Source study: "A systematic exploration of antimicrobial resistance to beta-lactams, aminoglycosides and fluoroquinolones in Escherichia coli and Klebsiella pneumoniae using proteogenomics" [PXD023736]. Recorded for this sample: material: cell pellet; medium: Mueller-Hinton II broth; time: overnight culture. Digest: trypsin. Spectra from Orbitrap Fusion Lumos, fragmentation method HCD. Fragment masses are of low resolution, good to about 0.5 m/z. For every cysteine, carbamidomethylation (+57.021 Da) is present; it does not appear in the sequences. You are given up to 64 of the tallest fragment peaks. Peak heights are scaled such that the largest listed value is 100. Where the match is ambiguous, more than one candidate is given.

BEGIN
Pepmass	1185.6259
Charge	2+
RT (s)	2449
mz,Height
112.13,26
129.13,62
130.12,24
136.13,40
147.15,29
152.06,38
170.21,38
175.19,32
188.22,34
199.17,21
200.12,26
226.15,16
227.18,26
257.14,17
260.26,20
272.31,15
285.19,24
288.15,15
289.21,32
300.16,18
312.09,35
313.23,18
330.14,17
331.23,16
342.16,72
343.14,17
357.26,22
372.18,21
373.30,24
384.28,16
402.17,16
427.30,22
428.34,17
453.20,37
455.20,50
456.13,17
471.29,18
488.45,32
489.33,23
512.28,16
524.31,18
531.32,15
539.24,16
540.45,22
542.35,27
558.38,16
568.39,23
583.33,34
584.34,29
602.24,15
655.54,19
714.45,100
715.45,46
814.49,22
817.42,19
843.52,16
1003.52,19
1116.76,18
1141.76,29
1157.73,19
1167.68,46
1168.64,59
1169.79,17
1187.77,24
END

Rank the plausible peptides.
AKSDKASEGELLAQVEPEDLIK, 0.99

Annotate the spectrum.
{"147.15": "y1 +K", "260.26": "y2 +I", "373.30": "y3 +L", "488.45": "y4 +D", "714.45": "y6 +PE", "843.52": "y7 +E", "1141.76": "y10 +AQV", "200.12": "b2 +AK", "402.17": "b4 +SD", "817.42": "b8", "1003.52": "b10 +GE", "129.13": "y1-H2O", "471.29": "y4-NH3", "384.28": "b4-H2O", "512.28": "b5-H2O", "583.33": "b6-H2O", "715.45": "y6 isotope"}

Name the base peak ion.
m/z 714.45 is assigned as y6, that is, the last 6 residues (PEDLIK), charge 1+.

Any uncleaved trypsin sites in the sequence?
Missed cleavages: 2; C-terminal to K2 and K5.

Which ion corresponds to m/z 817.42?
The ion b8 gives the peak at m/z 817.42; it corresponds to the first 8 residues (AKSDKASE), charge 1+.

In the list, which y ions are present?
y1, y2, y3, y4, y6, y7 and y10.